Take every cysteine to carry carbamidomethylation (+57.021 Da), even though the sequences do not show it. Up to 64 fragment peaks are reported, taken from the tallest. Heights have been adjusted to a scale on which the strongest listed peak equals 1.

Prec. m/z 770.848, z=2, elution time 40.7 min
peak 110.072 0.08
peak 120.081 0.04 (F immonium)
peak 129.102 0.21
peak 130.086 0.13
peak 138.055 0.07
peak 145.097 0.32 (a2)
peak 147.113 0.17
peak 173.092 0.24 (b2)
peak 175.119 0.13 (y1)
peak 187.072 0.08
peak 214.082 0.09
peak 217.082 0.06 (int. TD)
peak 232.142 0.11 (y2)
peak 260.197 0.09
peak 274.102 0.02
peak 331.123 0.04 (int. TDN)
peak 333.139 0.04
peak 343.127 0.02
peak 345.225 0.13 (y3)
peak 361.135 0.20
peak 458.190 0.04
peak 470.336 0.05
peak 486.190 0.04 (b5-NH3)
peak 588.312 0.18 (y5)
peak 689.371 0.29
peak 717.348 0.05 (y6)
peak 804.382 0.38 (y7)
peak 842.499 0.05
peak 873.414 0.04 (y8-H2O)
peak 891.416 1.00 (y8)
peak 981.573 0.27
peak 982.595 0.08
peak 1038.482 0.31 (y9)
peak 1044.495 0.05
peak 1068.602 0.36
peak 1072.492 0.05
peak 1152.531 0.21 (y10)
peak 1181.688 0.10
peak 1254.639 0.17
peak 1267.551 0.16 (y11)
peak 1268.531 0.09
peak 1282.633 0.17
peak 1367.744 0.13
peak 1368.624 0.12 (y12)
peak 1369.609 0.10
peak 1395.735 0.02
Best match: TATDNFSSENELGR (prob. 0.99)
Modified residues: none
Matched intensity: 53%
Cleavages seen: 11 of 13
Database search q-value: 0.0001
Observed mass: 1539.681 Da
Another precursor seems to contribute: SSGEISPEREPLIK/2 at m/z 771.41, with y1 147.113, y2 260.197, b4 361.135, y4 470.336, y8 981.573, y9 1068.602, b10 1072.492, y10 1181.688, b12 1282.633

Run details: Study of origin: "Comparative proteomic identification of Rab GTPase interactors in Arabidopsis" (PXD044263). The sample was prepared from Arabidopsis thaliana. Sample details: strain: Col-0; material: roots; treatment: naphthyl acetic acid; dose: 5 µM; time: 3 days after treatment (17 days growth); medium: 0.3x Murashige and Skoog, 1% sucrose, liquid; extract: anti-GFP co-immunoprecipitation of crosslinked microsomes. Digest: trypsin. Source instrument: Q Exactive.